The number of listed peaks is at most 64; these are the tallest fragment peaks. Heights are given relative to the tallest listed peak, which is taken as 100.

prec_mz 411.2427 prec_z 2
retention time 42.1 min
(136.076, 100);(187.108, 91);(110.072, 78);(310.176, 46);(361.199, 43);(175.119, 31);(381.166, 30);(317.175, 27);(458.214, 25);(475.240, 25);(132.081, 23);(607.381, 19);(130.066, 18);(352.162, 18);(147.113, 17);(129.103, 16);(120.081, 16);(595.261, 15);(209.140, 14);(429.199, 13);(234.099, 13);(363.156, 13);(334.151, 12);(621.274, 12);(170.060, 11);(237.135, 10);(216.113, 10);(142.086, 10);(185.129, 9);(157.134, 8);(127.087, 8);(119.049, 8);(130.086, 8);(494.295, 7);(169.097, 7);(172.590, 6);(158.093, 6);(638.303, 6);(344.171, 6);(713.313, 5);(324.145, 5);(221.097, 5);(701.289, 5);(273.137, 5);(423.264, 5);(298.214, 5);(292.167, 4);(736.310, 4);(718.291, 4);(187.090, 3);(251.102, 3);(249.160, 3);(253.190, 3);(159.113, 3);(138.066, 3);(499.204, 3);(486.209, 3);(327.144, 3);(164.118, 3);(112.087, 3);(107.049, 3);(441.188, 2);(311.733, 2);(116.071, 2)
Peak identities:
y1-H2O 129.103
y1-NH3 130.086
Y immonium 136.076
y1 147.113
a2 187.108
y2-H2O 292.167
LAI internal 298.214
y2 310.176
y3 423.264
y4 494.295
y5 607.381
Putative peptide: DVLAIYK
Probability: 0.98
Chemical formula: C39H64N8O11
Precursor mass error: +1.7 ppm
Matched intensity: 34%
Stretches of unproven order: D1-V2

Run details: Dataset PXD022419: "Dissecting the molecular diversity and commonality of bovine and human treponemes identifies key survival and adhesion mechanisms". Recorded for this sample: organism: Treponema pedis; material: cell pellet. Proteins were subjected to digestion with trypsin. The measurements were made on Q Exactive.